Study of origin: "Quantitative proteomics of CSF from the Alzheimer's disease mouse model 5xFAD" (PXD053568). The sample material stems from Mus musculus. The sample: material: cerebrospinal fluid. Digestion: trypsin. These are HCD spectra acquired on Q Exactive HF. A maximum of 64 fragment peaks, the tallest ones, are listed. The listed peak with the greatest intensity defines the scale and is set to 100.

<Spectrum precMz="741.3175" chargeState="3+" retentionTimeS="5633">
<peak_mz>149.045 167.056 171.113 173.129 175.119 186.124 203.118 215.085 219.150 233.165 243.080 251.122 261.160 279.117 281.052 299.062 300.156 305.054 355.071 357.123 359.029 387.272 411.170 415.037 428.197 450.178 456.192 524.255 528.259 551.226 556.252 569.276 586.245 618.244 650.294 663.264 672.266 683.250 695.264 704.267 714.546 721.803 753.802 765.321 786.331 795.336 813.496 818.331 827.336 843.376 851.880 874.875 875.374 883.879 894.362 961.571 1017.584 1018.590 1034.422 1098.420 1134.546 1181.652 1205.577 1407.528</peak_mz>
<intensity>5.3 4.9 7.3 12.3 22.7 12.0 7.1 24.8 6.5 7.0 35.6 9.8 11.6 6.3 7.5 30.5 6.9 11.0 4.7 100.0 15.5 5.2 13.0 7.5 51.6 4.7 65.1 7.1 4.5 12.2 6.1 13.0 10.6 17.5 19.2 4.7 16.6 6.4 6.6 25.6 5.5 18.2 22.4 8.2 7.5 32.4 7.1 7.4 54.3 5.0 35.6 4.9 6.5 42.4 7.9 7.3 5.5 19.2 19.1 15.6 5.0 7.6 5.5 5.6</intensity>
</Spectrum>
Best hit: C(+39.99)VNVIFVGDHGM(+15.99)EDVTC(+57.02)DR (medium, 75%)
Fragment assignments: y1+ at 175.119, a2+ at 215.085, IF-CO internal at 233.165, b2+ at 243.080, IF internal at 261.160, b3+ at 357.123, a4+ at 428.197, y3+ at 450.178, b4+ at 456.192, y4+ at 551.226, b5+ at 569.276, y10-CH4SO++ at 586.245, y10++ at 618.244, y5+ at 650.294, y12-CH4SO++ at 672.266, y12-H2O++ at 695.264, y12++ at 704.267, y13-CH4SO++ at 721.803, y13++ at 753.802, y6+ at 765.321, y14-CH4SO++ at 795.336, y14-H2O++ at 818.331, y14++ at 827.336, y15-CH4SO++ at 851.880, y15-H2O++ at 874.875, y15-H2O++ isotope at 875.374, y15++ at 883.879, y7+ at 894.362, y9-CH4SO+ at 1034.422, y9+ at 1098.420, y12+ at 1407.528